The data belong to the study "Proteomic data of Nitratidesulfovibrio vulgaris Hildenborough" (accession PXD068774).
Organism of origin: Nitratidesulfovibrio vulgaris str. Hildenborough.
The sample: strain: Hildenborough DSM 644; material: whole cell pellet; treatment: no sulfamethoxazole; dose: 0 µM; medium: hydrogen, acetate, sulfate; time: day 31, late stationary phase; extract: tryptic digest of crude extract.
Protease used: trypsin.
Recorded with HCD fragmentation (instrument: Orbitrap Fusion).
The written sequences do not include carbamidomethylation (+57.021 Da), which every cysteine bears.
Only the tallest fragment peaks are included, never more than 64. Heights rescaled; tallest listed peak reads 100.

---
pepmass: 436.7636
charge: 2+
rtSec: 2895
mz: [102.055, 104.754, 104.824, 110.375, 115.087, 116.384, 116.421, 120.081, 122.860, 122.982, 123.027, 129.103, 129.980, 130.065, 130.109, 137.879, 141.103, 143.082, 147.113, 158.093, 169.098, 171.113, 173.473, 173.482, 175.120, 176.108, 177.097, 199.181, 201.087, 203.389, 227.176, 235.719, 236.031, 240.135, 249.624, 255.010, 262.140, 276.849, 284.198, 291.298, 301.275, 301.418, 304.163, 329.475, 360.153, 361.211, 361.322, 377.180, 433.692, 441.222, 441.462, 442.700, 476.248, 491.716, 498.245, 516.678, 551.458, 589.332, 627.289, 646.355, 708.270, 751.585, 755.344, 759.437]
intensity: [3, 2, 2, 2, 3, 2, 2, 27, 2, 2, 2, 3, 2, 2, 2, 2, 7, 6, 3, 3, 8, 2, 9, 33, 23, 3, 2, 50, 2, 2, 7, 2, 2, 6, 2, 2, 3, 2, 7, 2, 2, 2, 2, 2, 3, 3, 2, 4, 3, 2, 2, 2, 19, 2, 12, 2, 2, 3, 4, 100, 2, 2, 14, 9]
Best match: LIGIVSDR (0.99)
Precursor error: -0.1 ppm; Matched intensity: 51%; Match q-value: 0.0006; Measured neutral mass: 871.513 Da; Residues the ladder does not order: S6-D7
Fragment assignments:
- y6, 646.355
- a2, 199.181
- y1, 175.120
- y4, 476.248
- y7, 759.437
- b2, 227.176
- b3, 284.198
- y3, 377.180
- y3-NH3, 360.153
- y5, 589.332
- y1-NH3, 158.093
- int(IG), 171.113